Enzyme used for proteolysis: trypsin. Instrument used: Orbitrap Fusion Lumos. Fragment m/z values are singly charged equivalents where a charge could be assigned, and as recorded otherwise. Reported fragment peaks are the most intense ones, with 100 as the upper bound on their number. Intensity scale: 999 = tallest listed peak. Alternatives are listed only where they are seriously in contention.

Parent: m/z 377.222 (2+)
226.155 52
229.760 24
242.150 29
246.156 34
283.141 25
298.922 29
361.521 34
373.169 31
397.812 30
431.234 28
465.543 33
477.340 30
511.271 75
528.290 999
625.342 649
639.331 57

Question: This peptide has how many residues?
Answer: 7 residues.

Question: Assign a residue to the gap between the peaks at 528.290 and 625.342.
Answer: A difference of 97.052 is observed; it matches proline (P), residue mass 97.053.

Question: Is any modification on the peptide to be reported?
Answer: Nope.

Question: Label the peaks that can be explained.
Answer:
y(2): 246.156
y(4): 431.234
y(5): 528.290
y(6): 625.342
b(2): 226.155
internal-PGQ: 283.141

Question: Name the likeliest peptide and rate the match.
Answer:
- KPPGQAR: confident